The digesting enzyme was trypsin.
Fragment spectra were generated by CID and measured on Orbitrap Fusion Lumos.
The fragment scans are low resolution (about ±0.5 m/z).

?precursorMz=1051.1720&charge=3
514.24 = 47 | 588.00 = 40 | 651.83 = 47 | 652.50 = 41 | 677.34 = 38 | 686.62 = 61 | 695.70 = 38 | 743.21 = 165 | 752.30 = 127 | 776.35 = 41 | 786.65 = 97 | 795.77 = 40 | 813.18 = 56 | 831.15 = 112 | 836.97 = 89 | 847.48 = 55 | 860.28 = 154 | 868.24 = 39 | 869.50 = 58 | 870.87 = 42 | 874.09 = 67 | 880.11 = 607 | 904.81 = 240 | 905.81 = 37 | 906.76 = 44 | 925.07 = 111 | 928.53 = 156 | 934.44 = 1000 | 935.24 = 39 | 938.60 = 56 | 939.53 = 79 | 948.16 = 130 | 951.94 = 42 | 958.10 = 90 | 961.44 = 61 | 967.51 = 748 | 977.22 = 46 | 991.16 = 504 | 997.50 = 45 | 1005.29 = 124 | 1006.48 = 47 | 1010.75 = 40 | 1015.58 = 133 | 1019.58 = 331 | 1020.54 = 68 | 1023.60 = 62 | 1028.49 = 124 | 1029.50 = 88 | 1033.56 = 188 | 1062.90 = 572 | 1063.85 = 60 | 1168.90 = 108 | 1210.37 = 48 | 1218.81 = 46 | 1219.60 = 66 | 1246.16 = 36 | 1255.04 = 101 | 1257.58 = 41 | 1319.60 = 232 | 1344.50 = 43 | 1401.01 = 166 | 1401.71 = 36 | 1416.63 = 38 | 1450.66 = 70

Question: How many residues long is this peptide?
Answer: 27 amino acid residues.

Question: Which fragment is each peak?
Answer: 1028.49 -> y(9), 1257.58 -> y(12), 1344.50 -> y(13), 588.00 -> b(8)^2+, 904.81 -> b(14)^2+, 948.16 -> b(15)^2+, 1005.29 -> b(17)^2+, 1062.90 -> b(18)^2+, 1168.90 -> b(20)^2+, 1255.04 -> b(22)^2+, 836.97 -> b(22)^3+, 1319.60 -> b(23)^2+, 880.11 -> b(23)^3+, 1401.01 -> b(24)^2+, 934.44 -> b(24)^3+, 991.16 -> b(26)^3+, 1015.58 -> a(7), 752.30 -> b(11)^2+ or b(5)-NH3, 967.51 -> b(25)^3+ or b(16)-H2O^2+, 1029.50 -> y(9) M+1

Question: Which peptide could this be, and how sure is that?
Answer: [TMT6plex]-QIIANHHMQSISFASGGDPDTAEYVAY
Posterior probability: 0.99

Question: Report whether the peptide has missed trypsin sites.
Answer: It has none.

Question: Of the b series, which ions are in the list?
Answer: b8, b14, b15, b17, b18, b20, b22, b23, b24 and b26.

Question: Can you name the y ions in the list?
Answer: y9, y12 and y13.